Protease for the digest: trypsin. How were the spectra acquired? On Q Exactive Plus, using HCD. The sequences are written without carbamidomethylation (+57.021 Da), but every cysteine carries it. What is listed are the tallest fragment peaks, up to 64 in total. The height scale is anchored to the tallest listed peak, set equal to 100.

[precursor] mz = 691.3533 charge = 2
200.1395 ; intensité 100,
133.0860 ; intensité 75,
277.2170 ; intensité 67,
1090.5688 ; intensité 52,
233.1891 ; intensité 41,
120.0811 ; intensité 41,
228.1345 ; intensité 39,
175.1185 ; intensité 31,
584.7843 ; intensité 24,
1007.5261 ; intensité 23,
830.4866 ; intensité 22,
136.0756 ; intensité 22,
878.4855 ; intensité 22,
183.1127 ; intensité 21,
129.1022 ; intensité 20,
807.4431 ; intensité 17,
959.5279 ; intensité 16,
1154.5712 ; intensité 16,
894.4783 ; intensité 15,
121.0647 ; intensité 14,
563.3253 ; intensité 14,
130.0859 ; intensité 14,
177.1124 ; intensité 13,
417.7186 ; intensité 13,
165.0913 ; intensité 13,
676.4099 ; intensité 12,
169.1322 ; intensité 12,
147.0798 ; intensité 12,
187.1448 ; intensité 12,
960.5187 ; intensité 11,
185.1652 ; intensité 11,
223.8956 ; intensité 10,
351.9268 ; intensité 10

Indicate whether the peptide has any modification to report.
Yes (oxidation on M3).

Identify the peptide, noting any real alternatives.
NIM[Oxidation]EAMLQLFR
Certainty: 0.99

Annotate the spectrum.
200.1395 = a2; 1090.5688 = y9-CH4SO; 120.0811 = immonium F; 228.1345 = b2; 175.1185 = y1; 1007.5261 = y8; 878.4855 = y7; 807.4431 = y6; 1154.5712 = y9; 563.3253 = y4; 676.4099 = y5

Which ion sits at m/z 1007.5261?
Peak m/z 1007.5261 -> y8: the last 8 residues (EAMLQLFR), charge 1+.

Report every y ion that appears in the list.
y1, y4, y5, y6, y7, y8 and y9.

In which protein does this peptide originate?
Golgi-specific brefeldin A-resistance guanine nucleotide exchange factor 1 (GBF1, Q92538), residues 1030 to 1040.